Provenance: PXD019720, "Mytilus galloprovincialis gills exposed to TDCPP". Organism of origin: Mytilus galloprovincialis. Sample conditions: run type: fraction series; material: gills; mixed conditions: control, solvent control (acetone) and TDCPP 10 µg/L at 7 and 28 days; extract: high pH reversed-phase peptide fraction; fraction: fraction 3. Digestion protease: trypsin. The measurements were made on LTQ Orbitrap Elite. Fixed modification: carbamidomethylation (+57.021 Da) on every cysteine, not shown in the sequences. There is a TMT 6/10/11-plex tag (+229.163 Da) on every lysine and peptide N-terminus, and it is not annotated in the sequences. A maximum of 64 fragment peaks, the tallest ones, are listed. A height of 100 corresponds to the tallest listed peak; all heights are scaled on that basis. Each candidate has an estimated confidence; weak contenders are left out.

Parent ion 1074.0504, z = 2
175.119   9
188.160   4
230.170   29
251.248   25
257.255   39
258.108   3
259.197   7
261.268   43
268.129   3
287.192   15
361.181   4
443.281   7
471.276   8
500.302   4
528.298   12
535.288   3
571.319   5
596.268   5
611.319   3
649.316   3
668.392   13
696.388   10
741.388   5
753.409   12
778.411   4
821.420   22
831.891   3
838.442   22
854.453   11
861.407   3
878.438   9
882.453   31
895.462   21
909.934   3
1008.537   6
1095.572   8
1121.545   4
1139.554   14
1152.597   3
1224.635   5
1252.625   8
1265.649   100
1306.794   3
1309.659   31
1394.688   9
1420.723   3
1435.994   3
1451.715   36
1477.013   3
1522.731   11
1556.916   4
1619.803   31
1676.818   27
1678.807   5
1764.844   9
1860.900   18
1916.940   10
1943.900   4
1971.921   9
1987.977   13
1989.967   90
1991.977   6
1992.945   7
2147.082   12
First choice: GPSGPAGEP(ox)GSLGPP(ox)GPIGER [0.75]; else anything else [0.25]
Measured neutral mass: 2146.086 Da
Annotation:
1265.649 → y13
1451.715 → y15
1309.659 → b13
882.453 → b8
1619.803 → y17
230.170 → whole tag
1676.818 → y18
838.442 → y8
821.420 → y8-NH3
895.462 → y9
1860.900 → y20
287.192 → b1
1139.554 → b11
668.392 → a6
528.298 → b4
2147.082 → p
753.409 → b7
1522.731 → y16
854.453 → a8
696.388 → b6
175.119 → y1
1394.688 → y14
878.438 → y9-NH3
1095.572 → y11
1252.625 → b12
471.276 → b3
259.197 → a1
443.281 → a3
1008.537 → y10
571.319 → y5
1224.635 → a12
741.388 → y7
361.181 → y3
1121.545 → b11-H2O
500.302 → a4
611.319 → y6-NH3
268.129 → internal GPP(ox)
1152.597 → y12
258.108 → internal AGE
535.288 → internal PP(ox)GPIG